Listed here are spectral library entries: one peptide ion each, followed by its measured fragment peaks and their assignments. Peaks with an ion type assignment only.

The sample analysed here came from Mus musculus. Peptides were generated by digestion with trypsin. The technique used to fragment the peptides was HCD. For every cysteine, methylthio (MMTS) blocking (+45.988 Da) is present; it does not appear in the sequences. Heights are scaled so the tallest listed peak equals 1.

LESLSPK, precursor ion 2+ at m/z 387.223
60.045:0.014 "Imm-S",
70.066:0.141 "Imm-P",
84.045:0.103 "Imm-E-H2O",
84.081:0.229 "Imm-K-NH3",
86.097:1.000 "Imm-L/I",
101.107:0.013 "Imm-K",
102.055:0.083 "Imm-E",
129.102:0.313 "y1-H2O",
130.086:0.159 "y1-NH3",
147.112:0.237 "y1",
215.139:0.268 "a2",
226.155:0.017 "y2-H2O",
243.134:0.090 "b2",
244.165:0.159 "y2",
266.160:0.035 "y5 2+",
314.171:0.014 "y3-NH3",
331.198:0.067 "y3",
444.282:0.015 "y4",
531.313:0.261 "y5",
642.345:0.014 "y6-H2O",
660.357:0.056 "y6"
Confidence in the match: 0.95

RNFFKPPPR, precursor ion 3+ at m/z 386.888
70.066:0.664 "Imm-P",
84.081:0.508 "Imm-K-NH3",
87.056:0.143 "Imm-N",
101.108:0.030 "Imm-K",
112.087:0.059 "Imm-R-NH3",
120.081:0.380 "Imm-F",
157.108:0.030 "y1-H2O",
158.093:0.095 "y1-NH3",
175.119:1.000 "y1",
233.643:0.336 "y4 2+",
254.125:0.022 "b2-NH3",
271.152:0.058 "b2",
272.172:0.129 "y2",
352.198:0.033 "y3-NH3",
369.225:0.245 "y3",
390.225:0.088 "a3",
395.723:0.070 "b6 2+",
418.220:0.192 "b3",
449.252:0.049 "y4-NH3",
466.278:0.583 "y4",
537.294:0.210 "a4",
565.290:0.169 "b4",
693.384:0.028 "b5"
Confidence in the match: 0.99

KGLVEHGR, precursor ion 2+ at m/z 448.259
143.118:0.012 "int GL-CO",
168.113:0.017 "b2-H2O",
169.097:0.052 "b2-NH3",
171.113:0.011 "int GL",
175.119:0.051 "y1",
185.165:0.015 "int LV-CO",
186.124:0.044 "b2",
213.159:0.010 "int LV",
232.140:0.054 "y2",
271.212:0.019 "a3",
281.197:0.035 "b3-H2O",
282.181:0.052 "b3-NH3",
299.159:0.031 "y5 2+",
299.208:0.055 "b3",
352.173:0.018 "y3-NH3",
355.701:0.062 "y6 2+",
369.199:0.233 "y3",
370.281:0.046 "a4",
381.249:0.011 "b4-NH3",
384.211:0.111 "y7 2+",
398.276:0.053 "b4",
439.253:0.068 "parent-H2O 2+",
439.746:0.349 "parent-NH3 2+",
480.232:0.017 "y4-H2O",
481.216:0.010 "y4-NH3",
498.242:0.325 "y4",
510.292:0.010 "b5-NH3",
527.319:0.021 "b5",
580.285:0.014 "y5-NH3",
597.310:0.345 "y5",
636.382:0.010 "a6",
664.376:0.014 "b6",
710.394:0.225 "y6",
721.398:0.017 "b7",
749.407:0.014 "y7-H2O",
750.390:0.044 "y7-NH3",
767.415:1.000 "y7"
Confidence in the match: 0.99